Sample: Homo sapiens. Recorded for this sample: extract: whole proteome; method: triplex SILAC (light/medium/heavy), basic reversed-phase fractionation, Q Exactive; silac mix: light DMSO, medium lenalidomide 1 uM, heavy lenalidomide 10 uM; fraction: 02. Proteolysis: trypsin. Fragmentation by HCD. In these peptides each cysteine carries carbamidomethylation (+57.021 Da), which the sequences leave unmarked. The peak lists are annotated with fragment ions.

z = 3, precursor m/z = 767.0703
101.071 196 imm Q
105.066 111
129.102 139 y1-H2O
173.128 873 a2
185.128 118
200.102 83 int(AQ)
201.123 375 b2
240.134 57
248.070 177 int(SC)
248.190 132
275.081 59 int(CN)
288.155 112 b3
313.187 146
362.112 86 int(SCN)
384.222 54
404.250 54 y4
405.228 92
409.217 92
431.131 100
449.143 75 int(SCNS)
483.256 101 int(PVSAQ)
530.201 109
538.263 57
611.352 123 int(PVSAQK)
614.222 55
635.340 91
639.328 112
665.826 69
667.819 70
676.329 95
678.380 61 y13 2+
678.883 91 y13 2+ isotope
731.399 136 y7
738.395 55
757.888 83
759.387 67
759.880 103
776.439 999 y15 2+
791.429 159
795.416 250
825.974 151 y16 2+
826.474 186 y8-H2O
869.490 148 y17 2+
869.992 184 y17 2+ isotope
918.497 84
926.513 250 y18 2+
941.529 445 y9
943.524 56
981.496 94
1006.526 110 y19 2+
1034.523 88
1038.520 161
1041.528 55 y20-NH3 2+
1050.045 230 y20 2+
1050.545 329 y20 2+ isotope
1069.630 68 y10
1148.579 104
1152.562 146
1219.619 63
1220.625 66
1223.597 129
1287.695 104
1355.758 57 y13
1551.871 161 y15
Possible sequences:
#1 SLSCNSVPVSAQKPLPTEASVK (0.99)
Formula: C98H167N27O34S
Calculated monoisotopic mass: 2298.1889 Da
Mass error: +0.1 ppm
Matched intensity: 64%
Observed mass: 2298.189 Da